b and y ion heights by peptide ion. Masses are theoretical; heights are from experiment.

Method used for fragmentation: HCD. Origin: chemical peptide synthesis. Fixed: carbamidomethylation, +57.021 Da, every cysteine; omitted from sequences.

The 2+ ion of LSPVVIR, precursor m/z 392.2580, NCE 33
175.12	20	y1
201.12	1	b2
288.20	7	y2
292.20	20	y5++
298.18	3	b3
387.27	29	y3
397.24	6	b4
486.34	38	y4
496.31	1	b5
583.39	100	y5

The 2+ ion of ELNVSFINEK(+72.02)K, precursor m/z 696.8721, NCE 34
147.11	12	y1
243.13	20	b2
347.23	36	y2
357.18	36	b3
456.25	3	b4
476.27	12	y3
590.31	38	y4
690.35	2	b6
703.40	24	y5
850.47	35	y6
937.50	100	y7
1036.57	16	y8
1150.61	22	y9

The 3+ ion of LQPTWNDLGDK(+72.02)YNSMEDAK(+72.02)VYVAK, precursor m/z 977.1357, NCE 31
147.11	64	y1
159.11	1	y3++
218.15	80	y2
242.15	100	b2
317.22	57	y3
390.24	70	y6++
480.28	93	y4
579.35	32	y5
626.33	6	b5
740.37	16	b6
779.47	9	y6
795.38	1	y13++
850.50	40	y7
855.40	13	b7
965.53	54	y8
968.48	16	b8
981.46	12	y16++
1025.51	2	b9
1094.57	37	y9
1140.53	4	b10
1225.56	4	b20++
1225.61	8	y10
1245.58	2	y20++
1312.65	17	y11
1340.65	6	b11
1344.63	10	y22++
1426.69	27	y12
1503.71	7	b12
1589.75	10	y13
1704.79	4	b14

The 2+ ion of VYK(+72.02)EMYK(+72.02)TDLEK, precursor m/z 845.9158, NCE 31
147.11	36	y1
263.14	36	b2
276.16	19	y2
389.24	32	y3
463.26	90	b3
484.75	1	y7++
504.27	32	y4
543.76	1	b7++
592.30	18	b4
594.29	4	b8++
605.31	64	y5
714.85	20	y10++
723.34	6	b5
796.38	8	y11++
805.43	47	y6
886.40	4	b6
968.49	69	y7
1086.52	1	b7
1099.53	79	y8
1228.58	100	y9
1302.59	1	b9
1428.69	40	y10
1591.76	1	y11

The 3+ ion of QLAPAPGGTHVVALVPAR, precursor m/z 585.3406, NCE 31
175.12	100	y1
242.15	28	b2
313.19	23	b3
343.21	15	y3
410.24	4	b4
442.28	14	y4
481.30	4	y9++
555.36	13	y5
588.85	4	y12++
626.40	12	y6
637.37	91	y13++
672.89	10	y14++
706.41	1	b15++
721.42	20	y15++
725.47	19	y7
756.94	9	y16++
790.45	3	b17++
824.54	12	y8
930.48	1	b10
961.59	7	y9
1062.64	1	y10
1176.68	3	y12
1273.74	7	y13

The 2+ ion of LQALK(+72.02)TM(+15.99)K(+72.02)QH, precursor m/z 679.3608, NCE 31
156.08	23	y1
242.15	100	b2
284.14	8	y2
313.19	69	b3
366.67	2	y5++
426.27	7	b4
466.73	5	y6++
484.25	16	y3
523.27	8	y7++
558.79	2	y8++
622.82	4	y9++
626.39	1	b5
631.29	13	y4
727.43	1	b6
732.33	42	y5
932.45	36	y6
1045.53	26	y7
1116.57	53	y8
1244.63	1	y9

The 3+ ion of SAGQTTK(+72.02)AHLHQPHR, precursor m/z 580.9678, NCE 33
159.08	57	b2
175.12	22	y1
216.10	9	b3
312.18	4	y2
409.23	55	y3
462.75	11	y7++
498.27	14	y8++
537.29	15	y4
598.33	32	y9++
648.85	40	y10++
674.35	42	y5
699.37	100	y11++
763.40	5	y12++
783.89	13	b14++
787.43	25	y6
791.91	75	y13++
924.49	21	y7
995.53	15	y8

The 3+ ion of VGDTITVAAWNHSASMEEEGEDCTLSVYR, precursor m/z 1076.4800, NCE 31
175.12	100	y1
272.12	36	b3
338.18	84	y2
373.17	44	b4
437.25	24	y3
486.26	29	b5
524.28	100	y4
587.30	18	b6
633.32	1	b12++
637.37	18	y5
676.83	14	b13++
686.37	13	b7
712.35	9	b14++
738.41	2	y6
828.45	3	b9
885.91	11	b17++
898.45	53	y7
950.43	13	b18++
1013.47	51	y8
1014.53	9	b10
1043.46	7	b20++
1050.44	43	y18++
1107.46	27	y19++
1107.98	26	b21++
1236.02	17	y21++
1271.53	81	y22++
1321.07	5	y23++
1328.58	38	y11
1371.59	19	y24++
1428.13	6	y25++
1457.62	10	y12
1804.74	8	y15
1875.77	3	y16
1899.85	8	b18

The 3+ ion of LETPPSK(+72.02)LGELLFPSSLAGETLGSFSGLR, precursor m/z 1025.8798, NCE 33
175.12	62	y1
243.13	31	b2
288.20	4	y2
345.22	10	y3
432.26	11	y4
562.29	4	y11++
579.32	8	y5
666.36	21	y6
723.38	73	y7
789.91	5	y16++
825.44	13	b7
836.46	25	y8
863.44	10	y17++
937.51	41	y9
938.52	26	b8
995.54	7	b9
1066.55	15	y10
1123.57	100	y11
1124.58	58	b10
1194.61	63	y12
1237.67	21	b11
1307.70	13	y13
1350.75	13	b12
1394.72	10	b27++
1394.73	10	y14
1481.76	13	y15
1481.77	13	y28++
1497.82	8	b13
1578.81	51	y16
1725.88	8	y17

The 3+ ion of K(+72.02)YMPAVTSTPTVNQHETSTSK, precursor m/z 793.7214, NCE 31
147.11	20	y1
234.14	31	y2
262.14	4	y5++
332.16	3	b5++
335.19	4	y3
364.19	100	b2
381.70	3	b6++
395.19	5	y7++
422.22	6	y4
495.23	79	b3
516.24	4	y9++
523.27	6	y5
565.78	2	y10++
592.28	4	b4
616.30	7	y11++
652.31	18	y6
663.32	9	b5
664.83	31	y12++
715.35	11	y13++
731.87	4	b13++
758.87	4	y14++
762.39	10	b6
789.37	23	y7
809.39	7	y15++
858.92	15	y16++
863.43	7	b7
894.44	8	y17++
942.97	14	y18++
979.47	3	b17++
1008.49	25	y19++
1022.99	1	b18++
1031.48	15	y9
1130.54	5	y10
1231.59	3	y11
1328.64	52	y12
1429.69	27	y13
1516.72	9	y14

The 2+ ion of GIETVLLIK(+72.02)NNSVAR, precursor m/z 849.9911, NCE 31
171.11	26	b2
175.12	38	y1
246.16	13	y2
300.16	26	b3
345.22	8	y3
401.20	22	b4
432.26	14	y4
500.27	12	b5
546.30	17	y5
600.36	4	y10++
613.36	20	b6
634.37	1	b11++
660.34	56	y6
726.44	14	b7
821.48	2	y14++
839.52	1	b8
860.46	90	y7
973.54	97	y8
1039.64	2	b9
1086.63	100	y9
1153.68	3	b10
1199.71	89	y10
1267.73	1	b11
1298.78	16	y11
1399.83	22	y12

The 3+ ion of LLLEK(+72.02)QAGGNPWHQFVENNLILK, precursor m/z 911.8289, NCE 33
147.11	25	y1
187.14	2	y3++
227.18	100	b2
260.20	41	y2
340.26	20	b3
373.28	16	y3
469.30	7	b4
486.36	5	y4
600.41	6	y5
669.42	6	b5
677.88	5	y11++
714.45	5	y6
797.48	5	b6
819.44	22	y13++
843.49	12	y7
904.98	4	y15++
933.49	17	y16++
942.56	13	y8
969.01	25	y17++
1033.03	9	y18++
1089.63	20	y9
1133.09	16	y19++
1197.61	10	y20++
1217.69	19	y10
1254.16	10	y21++
1354.75	20	y11
1637.88	12	y13

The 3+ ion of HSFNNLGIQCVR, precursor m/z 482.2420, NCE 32
175.12	37	y1
217.61	1	y3++
225.10	10	b2
243.61	3	b4++
274.19	14	y2
281.64	3	y4++
300.63	7	b5++
338.18	2	y5++
357.17	7	b6++
372.17	15	b3
385.68	3	b7++
434.22	25	y3
442.22	1	b8++
486.21	24	b4
562.28	76	y4
600.25	78	b5
675.36	23	y5
713.34	4	b6
732.38	100	y6
770.36	16	b7
845.47	2	y7
883.44	4	b8

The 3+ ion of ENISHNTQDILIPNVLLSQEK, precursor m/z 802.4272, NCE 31
147.11	9	y1
244.09	8	b2
357.18	4	b3
398.68	1	b7++
404.21	6	y3
444.21	1	b4
462.71	1	b8++
465.77	1	y8++
491.25	23	y4
514.29	30	y9++
520.23	39	b9++
570.83	2	y10++
576.77	22	b10++
581.27	4	b5
604.33	17	y5
633.31	4	b11++
689.85	2	b12++
695.31	5	b6
717.41	15	y6
741.43	1	y13++
796.36	6	b7
816.48	13	y7
844.93	1	b15++
924.42	3	b8
930.53	11	y8
1027.58	100	y9
1039.44	29	b9
1140.66	7	y10
1152.53	25	b10
1253.75	3	y11
1265.61	18	b11
1378.70	10	b12
1688.86	1	b15